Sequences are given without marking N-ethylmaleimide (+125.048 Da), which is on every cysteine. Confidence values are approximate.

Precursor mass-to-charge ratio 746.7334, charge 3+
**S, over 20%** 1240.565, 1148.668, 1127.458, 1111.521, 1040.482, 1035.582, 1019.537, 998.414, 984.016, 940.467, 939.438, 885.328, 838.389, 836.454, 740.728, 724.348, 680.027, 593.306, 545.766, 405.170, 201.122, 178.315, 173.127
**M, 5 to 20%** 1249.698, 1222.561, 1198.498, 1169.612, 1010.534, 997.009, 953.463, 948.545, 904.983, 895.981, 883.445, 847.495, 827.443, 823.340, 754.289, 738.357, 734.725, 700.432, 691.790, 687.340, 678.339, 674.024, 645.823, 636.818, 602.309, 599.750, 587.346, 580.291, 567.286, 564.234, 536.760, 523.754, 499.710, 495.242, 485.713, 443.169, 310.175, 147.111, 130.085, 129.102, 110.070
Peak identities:
593.306  b12-H2O++
740.728  p-H2O+++
1019.537  y19++
1035.582  y9
173.127  a2
545.766  b11++
836.454  y15++
984.016  y18++
680.027  y19+++
201.122  b2
940.467  b18++
1148.668  y10
536.760  b11-H2O++
948.545  y8
602.309  b12++
847.495  y7
147.111  y1
1010.534  y19-H2O++
904.983  y16++
700.432  y6
645.823  b13++
495.242  b10++
895.981  y16-H2O++
827.443  y15-H2O++
1249.698  y11
110.070  imm H
883.445  b17++
687.340  b14-H2O++
997.009  b19++
567.286  b6
587.346  y5
129.102  y1-H2O
130.085  y1-NH3
636.818  b13-H2O++
Potential peptides:
#1 SLASAHPTSHTLSTFLNNLVK	0.99
Modified residues: none | Molecular formula: C99H160N28O31 | Theoretical neutral mass: 2237.1804 Da | Error: -0.9 ppm | Explained intensity: 55% | Backbone bonds with an ion: 15 of 20 | Specificity: one end was not made by the enzyme

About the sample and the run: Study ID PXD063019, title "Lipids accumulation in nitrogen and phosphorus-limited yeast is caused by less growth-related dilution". Species in the dataset: Yarrowia lipolytica and Rhodotorula toruloides. The sample: strain: IFO0880; material: cells; method: label-free data-dependent acquisition, Orbitrap Fusion Lumos. Protein digestion was performed with trypsin. Ion dissociation was performed by HCD.